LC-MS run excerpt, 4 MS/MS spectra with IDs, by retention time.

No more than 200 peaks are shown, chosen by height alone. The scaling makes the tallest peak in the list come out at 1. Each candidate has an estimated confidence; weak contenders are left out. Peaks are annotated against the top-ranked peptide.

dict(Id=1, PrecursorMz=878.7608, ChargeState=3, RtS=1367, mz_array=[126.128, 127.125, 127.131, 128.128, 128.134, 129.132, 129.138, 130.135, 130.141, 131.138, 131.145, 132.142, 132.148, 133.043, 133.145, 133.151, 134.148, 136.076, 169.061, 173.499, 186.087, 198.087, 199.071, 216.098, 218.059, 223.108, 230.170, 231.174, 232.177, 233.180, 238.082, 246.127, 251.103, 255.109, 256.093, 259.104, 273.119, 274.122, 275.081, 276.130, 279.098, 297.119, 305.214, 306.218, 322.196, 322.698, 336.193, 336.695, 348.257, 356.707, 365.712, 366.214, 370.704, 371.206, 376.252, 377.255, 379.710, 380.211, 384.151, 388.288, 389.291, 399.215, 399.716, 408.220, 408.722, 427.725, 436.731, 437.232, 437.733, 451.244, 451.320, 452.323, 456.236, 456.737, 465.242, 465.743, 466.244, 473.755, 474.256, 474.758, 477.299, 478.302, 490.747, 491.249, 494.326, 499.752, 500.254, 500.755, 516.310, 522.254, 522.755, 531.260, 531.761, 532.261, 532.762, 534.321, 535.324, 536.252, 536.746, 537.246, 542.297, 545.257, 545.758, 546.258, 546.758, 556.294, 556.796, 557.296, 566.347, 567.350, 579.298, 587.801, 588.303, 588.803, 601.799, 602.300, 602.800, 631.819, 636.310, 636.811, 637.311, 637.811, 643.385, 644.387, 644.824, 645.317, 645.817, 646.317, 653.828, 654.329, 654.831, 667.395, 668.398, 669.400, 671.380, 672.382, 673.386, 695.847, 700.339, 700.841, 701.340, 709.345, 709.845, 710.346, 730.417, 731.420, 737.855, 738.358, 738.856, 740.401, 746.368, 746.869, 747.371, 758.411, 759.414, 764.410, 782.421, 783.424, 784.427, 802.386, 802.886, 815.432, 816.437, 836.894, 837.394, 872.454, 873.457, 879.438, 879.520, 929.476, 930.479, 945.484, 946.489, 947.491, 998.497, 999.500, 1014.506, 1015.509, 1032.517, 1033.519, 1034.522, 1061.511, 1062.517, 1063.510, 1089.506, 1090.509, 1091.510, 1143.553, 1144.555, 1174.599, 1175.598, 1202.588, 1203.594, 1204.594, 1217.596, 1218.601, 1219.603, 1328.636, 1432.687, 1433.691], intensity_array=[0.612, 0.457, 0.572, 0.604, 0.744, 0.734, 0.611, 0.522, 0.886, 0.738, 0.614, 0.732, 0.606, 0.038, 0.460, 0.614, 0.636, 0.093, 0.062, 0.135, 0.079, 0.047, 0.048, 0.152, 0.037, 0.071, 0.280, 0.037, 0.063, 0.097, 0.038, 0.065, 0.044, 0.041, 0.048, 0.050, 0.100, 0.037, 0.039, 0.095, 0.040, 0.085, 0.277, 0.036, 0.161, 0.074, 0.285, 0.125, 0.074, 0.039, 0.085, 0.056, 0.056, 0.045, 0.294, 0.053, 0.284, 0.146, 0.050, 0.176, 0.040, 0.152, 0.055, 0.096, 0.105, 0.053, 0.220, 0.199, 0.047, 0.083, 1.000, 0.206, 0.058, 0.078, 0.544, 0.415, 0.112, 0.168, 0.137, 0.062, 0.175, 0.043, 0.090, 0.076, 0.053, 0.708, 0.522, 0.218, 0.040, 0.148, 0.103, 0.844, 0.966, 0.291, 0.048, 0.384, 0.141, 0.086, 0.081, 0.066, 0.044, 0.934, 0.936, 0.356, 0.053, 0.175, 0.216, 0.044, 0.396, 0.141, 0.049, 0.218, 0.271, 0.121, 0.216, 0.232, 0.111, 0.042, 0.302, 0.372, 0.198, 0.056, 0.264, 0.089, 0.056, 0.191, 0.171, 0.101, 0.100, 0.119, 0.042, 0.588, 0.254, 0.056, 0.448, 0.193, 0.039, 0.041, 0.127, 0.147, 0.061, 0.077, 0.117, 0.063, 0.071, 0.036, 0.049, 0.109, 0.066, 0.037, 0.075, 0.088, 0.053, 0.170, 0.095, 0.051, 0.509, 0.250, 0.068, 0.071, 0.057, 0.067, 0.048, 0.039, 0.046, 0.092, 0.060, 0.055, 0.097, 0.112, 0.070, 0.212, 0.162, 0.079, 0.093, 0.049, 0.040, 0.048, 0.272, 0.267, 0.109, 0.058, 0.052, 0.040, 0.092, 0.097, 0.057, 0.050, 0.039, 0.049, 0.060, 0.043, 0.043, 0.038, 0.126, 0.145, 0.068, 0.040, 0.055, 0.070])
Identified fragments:
451.320	y1
566.347	y2
667.395	y3
782.421	y4
945.484	y5
1032.517	y6
1217.596	y8
1432.687	y10
376.252	b1
477.299	b2
534.321	b3
671.380	b4
336.193	b4++
758.411	b5
379.710	b5++
815.432	b6
408.220	b6++
872.454	b7
436.731	b7++
929.476	b8
465.242	b8++
1089.506	b9
545.257	b9++
1202.588	b10
601.799	b10++
645.317	b11++
709.345	b12++
737.855	b13++
764.410	y4-H2O
1014.506	y6-H2O
1143.553	y7-NH3
1328.636	y9-NH3
516.310	b3-H2O
740.401	b5-H2O
370.704	b5-H2O++
399.215	b6-H2O++
427.725	b7-H2O++
456.236	b8-H2O++
536.252	b9-H2O++
636.310	b11-H2O++
700.339	b12-H2O++
836.894	b15-NH3++
348.257	a1
643.385	a4
730.417	a5
1061.511	a9
1174.599	a10
186.087	internal QG
198.087	internal SQ-H2O
216.098	internal SQ
218.059	internal GC(cam)
223.108	internal SY-CO
246.127	internal C(cam)I-CO
251.103	internal SY
255.109	internal SQG-H2O
259.104	internal SGGG
273.119	internal SQG
274.122	internal C(cam)I
275.081	internal GGC(cam)
279.098	internal YD
133.043	Imm-C(cam)
136.076	Imm-Y
305.214	whole tag
126.128	tag reporter
127.125	tag reporter
127.131	tag reporter
128.128	tag reporter
128.134	tag reporter
129.132	tag reporter
129.138	tag reporter
130.135	tag reporter
130.141	tag reporter
131.138	tag reporter
131.145	tag reporter
132.142	tag reporter
132.148	tag reporter
133.145	tag reporter
133.151	tag reporter
134.148	tag reporter
306.218	whole tag M+1
336.695	b4++ M+1
371.206	b5-H2O++ M+1
377.255	b1 M+1
380.211	b5++ M+1
399.716	b6-H2O++ M+1
437.232	b7++ M+1
437.733	b7++ M+2
452.323	y1 M+1
465.743	b8++ M+1
466.244	b8++ M+2
478.302	b2 M+1
535.324	b3 M+1
545.758	b9++ M+1
546.258	b9++ M+2
546.758	b9++ M+3
567.350	y2 M+1
602.300	b10++ M+1
602.800	b10++ M+2
636.811	b11-H2O++ M+1
637.311	b11-H2O++ M+2
637.811	b11-H2O++ M+3
644.387	a4 M+1
645.817	b11++ M+1
646.317	b11++ M+2
668.398	y3 M+1
669.400	y3 M+2
672.382	b4 M+1
673.386	b4 M+2
700.841	b12-H2O++ M+1
701.340	b12-H2O++ M+2
709.845	b12++ M+1
710.346	b12++ M+2
731.420	a5 M+1
759.414	b5 M+1
783.424	y4 M+1
784.427	y4 M+2
816.437	b6 M+1
837.394	b15-NH3++ M+1
873.457	b7 M+1
930.479	b8 M+1
946.489	y5 M+1
947.491	y5 M+2
1015.509	y6-H2O M+1
1033.519	y6 M+1
1034.522	y6 M+2
1062.517	a9 M+1
1090.509	b9 M+1
1091.510	b9 M+2
1144.555	y7-NH3 M+1
1175.598	a10 M+1
1203.594	b10 M+1
1204.594	b10 M+2
1218.601	y8 M+1
1219.603	y8 M+2
1433.691	y10 M+1
Interpretation: (tmtpro)-ATGHSGGGC(cam)ISQGQSYDTDK(tmtpro) (very high)
PTMs: a TMTpro tag on the N-terminus, carbamidomethylation on C9 and a TMTpro tag on K20 | Order taken from the database: none

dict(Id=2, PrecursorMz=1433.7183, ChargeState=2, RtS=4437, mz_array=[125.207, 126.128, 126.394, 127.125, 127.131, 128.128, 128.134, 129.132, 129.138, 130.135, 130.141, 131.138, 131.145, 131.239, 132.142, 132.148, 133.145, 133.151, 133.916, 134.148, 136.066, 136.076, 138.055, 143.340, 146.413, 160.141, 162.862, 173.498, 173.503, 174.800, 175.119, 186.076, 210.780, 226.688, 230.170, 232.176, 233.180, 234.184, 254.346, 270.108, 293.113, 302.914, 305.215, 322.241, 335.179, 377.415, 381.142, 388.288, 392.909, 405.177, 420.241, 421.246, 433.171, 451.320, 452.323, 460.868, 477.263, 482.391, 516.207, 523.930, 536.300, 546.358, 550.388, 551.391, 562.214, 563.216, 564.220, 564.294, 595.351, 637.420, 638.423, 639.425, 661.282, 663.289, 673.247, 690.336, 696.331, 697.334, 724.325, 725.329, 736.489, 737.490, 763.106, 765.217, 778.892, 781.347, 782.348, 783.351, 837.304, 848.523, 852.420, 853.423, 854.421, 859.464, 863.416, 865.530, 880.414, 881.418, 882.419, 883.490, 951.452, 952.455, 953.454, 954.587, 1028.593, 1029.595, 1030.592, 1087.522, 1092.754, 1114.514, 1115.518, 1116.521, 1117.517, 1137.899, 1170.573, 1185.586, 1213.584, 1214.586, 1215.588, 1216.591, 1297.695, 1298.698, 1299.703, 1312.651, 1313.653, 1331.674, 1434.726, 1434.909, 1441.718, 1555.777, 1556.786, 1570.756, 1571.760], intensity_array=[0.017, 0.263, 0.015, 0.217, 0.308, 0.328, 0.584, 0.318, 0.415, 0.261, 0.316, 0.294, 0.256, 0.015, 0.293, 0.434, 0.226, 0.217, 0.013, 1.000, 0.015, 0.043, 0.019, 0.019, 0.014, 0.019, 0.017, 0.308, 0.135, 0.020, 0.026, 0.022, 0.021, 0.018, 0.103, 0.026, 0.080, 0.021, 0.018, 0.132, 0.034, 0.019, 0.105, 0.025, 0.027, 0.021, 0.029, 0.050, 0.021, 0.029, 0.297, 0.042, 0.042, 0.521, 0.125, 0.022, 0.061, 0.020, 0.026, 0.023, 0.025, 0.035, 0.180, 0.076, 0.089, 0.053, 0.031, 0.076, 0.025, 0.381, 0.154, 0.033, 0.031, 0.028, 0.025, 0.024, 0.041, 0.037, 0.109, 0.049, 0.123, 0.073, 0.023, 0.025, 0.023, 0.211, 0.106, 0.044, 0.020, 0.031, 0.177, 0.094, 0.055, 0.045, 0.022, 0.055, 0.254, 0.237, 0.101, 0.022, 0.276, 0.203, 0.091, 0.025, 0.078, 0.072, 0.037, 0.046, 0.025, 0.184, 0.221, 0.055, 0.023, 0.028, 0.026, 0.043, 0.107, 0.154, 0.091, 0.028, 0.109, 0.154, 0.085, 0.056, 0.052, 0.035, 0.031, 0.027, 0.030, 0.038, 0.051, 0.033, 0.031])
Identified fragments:
451.320	y1
550.388	y2
637.420	y3
736.489	y4
865.530	y5
1028.593	y6
1297.695	y9
420.241	b1
477.263	b2
564.294	b3
724.325	b4
781.347	b5
880.414	b6
951.452	b7
1114.514	b8
1213.584	b9
1312.651	b10
536.300	a3
696.331	a4
852.420	a6
1185.586	a9
270.108	internal PGD
293.113	internal YE
433.171	internal PGDY
562.214	internal PGDYE
661.282	internal PGDYEV
136.076	Imm-Y
305.215	whole tag
126.128	tag reporter
127.125	tag reporter
127.131	tag reporter
128.128	tag reporter
128.134	tag reporter
129.132	tag reporter
129.138	tag reporter
130.135	tag reporter
130.141	tag reporter
131.138	tag reporter
131.145	tag reporter
132.142	tag reporter
132.148	tag reporter
133.145	tag reporter
133.151	tag reporter
134.148	tag reporter
421.246	b1 M+1
452.323	y1 M+1
551.391	y2 M+1
563.216	internal PGDYE M+1
564.220	internal PGDYE M+2
638.423	y3 M+1
639.425	y3 M+2
697.334	a4 M+1
725.329	b4 M+1
737.490	y4 M+1
782.348	b5 M+1
783.351	b5 M+2
853.423	a6 M+1
854.421	a6 M+2
881.418	b6 M+1
882.419	b6 M+2
952.455	b7 M+1
953.454	b7 M+2
1029.595	y6 M+1
1030.592	y6 M+2
1115.518	b8 M+1
1116.521	b8 M+2
1117.517	b8 M+3
1214.586	b9 M+1
1215.588	b9 M+2
1216.591	b9 M+3
1298.698	y9 M+1
1299.703	y9 M+2
1313.653	b10 M+1
Interpretation: (tmtpro)-DGSC(cam)GVAYVVQEPGDYEVSVK(tmtpro) (very high)
PTMs: a TMTpro tag on the N-terminus, carbamidomethylation on C4 and a TMTpro tag on K21 | Order taken from the database: Q11-E12, P13-D15

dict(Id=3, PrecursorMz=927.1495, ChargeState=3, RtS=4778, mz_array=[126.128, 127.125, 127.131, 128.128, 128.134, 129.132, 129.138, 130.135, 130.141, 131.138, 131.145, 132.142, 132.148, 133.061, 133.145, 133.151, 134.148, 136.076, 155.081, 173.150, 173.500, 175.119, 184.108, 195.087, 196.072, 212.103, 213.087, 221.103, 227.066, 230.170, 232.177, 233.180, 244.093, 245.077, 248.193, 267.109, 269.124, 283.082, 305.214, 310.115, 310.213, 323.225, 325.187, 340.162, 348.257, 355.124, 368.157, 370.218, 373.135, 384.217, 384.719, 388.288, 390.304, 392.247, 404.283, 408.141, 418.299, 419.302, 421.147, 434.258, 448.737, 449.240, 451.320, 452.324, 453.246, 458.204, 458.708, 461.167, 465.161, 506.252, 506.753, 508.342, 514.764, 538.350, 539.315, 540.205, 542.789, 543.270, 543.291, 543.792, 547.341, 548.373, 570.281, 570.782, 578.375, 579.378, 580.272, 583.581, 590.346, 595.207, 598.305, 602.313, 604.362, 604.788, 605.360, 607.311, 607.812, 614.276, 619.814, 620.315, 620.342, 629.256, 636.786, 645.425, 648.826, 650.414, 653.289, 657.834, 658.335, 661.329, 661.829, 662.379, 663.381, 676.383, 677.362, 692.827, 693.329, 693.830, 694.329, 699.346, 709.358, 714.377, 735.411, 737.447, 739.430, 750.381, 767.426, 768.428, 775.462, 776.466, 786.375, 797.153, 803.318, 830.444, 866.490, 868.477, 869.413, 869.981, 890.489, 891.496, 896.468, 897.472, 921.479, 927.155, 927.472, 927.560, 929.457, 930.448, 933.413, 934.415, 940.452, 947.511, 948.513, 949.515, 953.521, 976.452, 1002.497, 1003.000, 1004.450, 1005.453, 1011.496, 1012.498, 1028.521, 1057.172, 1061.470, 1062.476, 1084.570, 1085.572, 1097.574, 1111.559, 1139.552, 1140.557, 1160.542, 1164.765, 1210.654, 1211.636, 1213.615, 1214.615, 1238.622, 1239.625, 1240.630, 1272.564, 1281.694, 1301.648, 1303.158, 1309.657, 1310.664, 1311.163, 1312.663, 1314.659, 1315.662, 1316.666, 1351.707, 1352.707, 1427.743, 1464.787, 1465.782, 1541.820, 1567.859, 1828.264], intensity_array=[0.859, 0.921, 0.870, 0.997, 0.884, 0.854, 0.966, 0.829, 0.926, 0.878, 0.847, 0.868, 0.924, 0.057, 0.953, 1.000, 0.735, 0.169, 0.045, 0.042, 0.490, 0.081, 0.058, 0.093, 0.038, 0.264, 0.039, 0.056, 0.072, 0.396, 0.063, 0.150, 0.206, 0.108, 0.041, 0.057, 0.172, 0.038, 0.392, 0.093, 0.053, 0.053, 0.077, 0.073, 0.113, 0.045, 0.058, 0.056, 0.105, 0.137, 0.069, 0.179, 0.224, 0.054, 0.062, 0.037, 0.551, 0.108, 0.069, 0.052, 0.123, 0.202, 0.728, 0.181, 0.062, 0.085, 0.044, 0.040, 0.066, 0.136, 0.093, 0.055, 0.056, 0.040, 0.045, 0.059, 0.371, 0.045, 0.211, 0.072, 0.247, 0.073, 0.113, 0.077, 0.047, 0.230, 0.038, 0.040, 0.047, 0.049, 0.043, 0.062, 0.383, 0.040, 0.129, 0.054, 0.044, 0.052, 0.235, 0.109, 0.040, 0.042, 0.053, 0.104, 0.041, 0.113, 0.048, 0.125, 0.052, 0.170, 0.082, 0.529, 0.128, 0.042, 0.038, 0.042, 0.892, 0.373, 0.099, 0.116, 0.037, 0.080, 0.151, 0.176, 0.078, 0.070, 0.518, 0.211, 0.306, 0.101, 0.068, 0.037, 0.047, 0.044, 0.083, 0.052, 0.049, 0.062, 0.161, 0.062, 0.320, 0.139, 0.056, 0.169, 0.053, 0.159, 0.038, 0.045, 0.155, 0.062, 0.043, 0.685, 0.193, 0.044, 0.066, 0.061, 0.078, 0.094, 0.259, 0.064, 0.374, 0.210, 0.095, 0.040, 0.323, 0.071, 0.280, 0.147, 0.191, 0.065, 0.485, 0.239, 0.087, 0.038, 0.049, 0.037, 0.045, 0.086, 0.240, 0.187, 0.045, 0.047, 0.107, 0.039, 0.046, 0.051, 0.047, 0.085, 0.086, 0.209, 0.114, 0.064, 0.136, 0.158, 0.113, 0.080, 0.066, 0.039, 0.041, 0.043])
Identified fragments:
451.320	y1
579.378	y2
650.414	y3
737.447	y4
866.490	y5
953.521	y6
1097.574	y8
1210.654	y9
1281.694	y10
392.247	b1
539.315	b2
699.346	b3
786.375	b4
933.413	b5
1004.450	b6
1061.470	b7
1272.564	b9
869.413	b5-CH4SO
940.452	b6-CH4SO
976.452	a6
305.214	whole tag
126.128	tag reporter
127.125	tag reporter
127.131	tag reporter
128.128	tag reporter
128.134	tag reporter
129.132	tag reporter
129.138	tag reporter
130.135	tag reporter
130.141	tag reporter
131.138	tag reporter
131.145	tag reporter
132.142	tag reporter
132.148	tag reporter
133.145	tag reporter
133.151	tag reporter
134.148	tag reporter
452.324	y1 M+1
934.415	b5 M+1
1005.453	b6 M+1
1062.476	b7 M+1
Interpretation: (tmtpro)-SFC(cam)SM(ox)AGPNLIAIGSSESAQK(tmtpro) (very high)
PTMs: a TMTpro tag on the N-terminus, carbamidomethylation on C3, oxidation on M5 and a TMTpro tag on K21 | Order taken from the database: P8-N9, G14-S15

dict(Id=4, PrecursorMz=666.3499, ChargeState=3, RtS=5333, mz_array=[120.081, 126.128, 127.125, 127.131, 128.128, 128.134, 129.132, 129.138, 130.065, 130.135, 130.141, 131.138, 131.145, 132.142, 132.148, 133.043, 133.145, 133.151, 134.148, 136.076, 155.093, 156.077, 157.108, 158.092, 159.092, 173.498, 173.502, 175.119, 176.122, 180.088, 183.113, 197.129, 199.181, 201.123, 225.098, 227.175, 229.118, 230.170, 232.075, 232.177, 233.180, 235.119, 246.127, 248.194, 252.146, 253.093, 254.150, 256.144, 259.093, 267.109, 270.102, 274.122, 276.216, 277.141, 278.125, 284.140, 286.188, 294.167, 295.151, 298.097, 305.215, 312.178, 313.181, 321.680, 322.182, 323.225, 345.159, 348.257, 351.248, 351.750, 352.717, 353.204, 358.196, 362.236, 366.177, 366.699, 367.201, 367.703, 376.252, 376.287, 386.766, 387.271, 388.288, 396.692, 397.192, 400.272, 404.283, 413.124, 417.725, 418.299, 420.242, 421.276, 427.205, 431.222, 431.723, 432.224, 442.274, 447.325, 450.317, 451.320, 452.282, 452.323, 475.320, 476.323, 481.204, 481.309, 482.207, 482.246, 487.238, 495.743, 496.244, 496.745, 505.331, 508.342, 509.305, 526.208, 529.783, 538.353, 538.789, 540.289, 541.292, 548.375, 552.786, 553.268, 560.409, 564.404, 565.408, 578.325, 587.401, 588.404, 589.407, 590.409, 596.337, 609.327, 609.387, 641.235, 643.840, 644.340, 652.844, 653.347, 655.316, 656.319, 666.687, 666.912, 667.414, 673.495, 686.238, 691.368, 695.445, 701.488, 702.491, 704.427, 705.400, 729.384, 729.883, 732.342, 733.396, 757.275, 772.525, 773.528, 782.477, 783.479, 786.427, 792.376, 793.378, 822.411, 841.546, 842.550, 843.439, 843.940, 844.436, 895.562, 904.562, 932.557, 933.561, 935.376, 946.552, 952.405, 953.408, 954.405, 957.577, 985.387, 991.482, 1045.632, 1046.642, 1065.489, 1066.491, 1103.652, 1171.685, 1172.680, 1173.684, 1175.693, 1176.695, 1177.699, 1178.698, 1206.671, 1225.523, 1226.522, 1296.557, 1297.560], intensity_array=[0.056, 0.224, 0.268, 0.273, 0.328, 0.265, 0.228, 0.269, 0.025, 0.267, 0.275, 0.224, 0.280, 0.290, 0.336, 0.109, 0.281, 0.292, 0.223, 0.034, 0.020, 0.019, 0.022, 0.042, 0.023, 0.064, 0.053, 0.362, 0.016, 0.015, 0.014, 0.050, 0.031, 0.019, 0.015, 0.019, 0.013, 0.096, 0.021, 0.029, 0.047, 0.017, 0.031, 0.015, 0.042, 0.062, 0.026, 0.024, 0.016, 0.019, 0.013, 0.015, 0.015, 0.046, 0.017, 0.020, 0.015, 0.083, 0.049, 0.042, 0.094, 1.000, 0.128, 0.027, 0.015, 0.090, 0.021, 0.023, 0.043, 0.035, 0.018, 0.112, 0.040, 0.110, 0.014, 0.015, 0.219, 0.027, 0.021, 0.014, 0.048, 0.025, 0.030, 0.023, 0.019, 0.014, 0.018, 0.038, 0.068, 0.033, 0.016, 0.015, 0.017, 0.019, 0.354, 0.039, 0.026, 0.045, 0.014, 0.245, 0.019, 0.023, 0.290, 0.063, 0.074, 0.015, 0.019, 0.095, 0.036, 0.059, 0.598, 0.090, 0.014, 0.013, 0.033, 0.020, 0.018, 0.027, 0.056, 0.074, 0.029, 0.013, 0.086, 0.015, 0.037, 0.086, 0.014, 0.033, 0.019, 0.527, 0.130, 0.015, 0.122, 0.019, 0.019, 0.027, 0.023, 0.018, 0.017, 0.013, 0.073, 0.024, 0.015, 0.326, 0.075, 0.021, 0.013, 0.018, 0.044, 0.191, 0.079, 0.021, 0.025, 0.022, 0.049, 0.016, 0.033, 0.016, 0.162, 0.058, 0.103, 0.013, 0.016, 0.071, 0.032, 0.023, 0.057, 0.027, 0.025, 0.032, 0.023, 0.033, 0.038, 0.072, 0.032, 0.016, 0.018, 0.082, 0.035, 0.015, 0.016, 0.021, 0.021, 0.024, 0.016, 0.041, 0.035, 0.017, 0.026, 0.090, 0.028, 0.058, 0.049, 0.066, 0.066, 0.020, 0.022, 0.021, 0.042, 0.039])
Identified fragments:
175.119	y1
312.178	y2
427.205	y3
540.289	y4
655.316	y5
792.376	y6
396.692	y6++
952.405	y7
1065.489	y8
1225.523	y9
1296.557	y10
362.236	b1
475.320	b2
588.404	b3
701.488	b4
772.525	b5
932.557	b6
1045.632	b7
729.384	b10++
843.439	b12++
157.108	y1-H2O
158.092	y1-NH3
294.167	y2-H2O
295.151	y2-NH3
935.376	y7-NH3
447.325	a2
560.409	a3
673.495	a4
904.562	a6
199.181	internal LL-CO
201.123	internal DL-CO
225.098	internal HD-CO
227.175	internal LL
229.118	internal DL
232.075	internal AC(cam)
246.127	internal C(cam)L-CO
253.093	internal HD
270.102	internal C(cam)H-CO
274.122	internal C(cam)L
298.097	internal C(cam)H
345.159	internal IAC(cam)
366.177	internal HDL
413.124	internal C(cam)HD
481.204	internal HDLD
526.208	internal LC(cam)HD
133.043	Imm-C(cam)
305.215	whole tag
126.128	tag reporter
127.125	tag reporter
127.131	tag reporter
128.128	tag reporter
128.134	tag reporter
129.132	tag reporter
129.138	tag reporter
130.135	tag reporter
130.141	tag reporter
131.138	tag reporter
131.145	tag reporter
132.142	tag reporter
132.148	tag reporter
133.145	tag reporter
133.151	tag reporter
134.148	tag reporter
176.122	y1 M+1
313.181	y2 M+1
397.192	y6++ M+1
476.323	b2 M+1
482.207	internal HDLD M+1
541.292	y4 M+1
589.407	b3 M+1
590.409	b3 M+2
656.319	y5 M+1
702.491	b4 M+1
773.528	b5 M+1
793.378	y6 M+1
843.940	b12++ M+1
844.436	b12++ M+2
933.561	b6 M+1
953.408	y7 M+1
954.405	y7 M+2
1046.642	b7 M+1
1066.491	y8 M+1
1226.522	y9 M+1
1297.560	y10 M+1
Interpretation: (tmtpro)-GLLIAC(cam)LC(cam)HDLDHR (very high)
PTMs: a TMTpro tag on the N-terminus, carbamidomethylation on C6 and carbamidomethylation on C8 | Order taken from the database: none

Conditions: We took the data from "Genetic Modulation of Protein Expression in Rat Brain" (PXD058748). The sample was prepared from Rattus norvegicus. Conditions of this sample: material: whole brain. Digestion enzyme: trypsin. How were the spectra acquired? On Orbitrap Fusion, using HCD.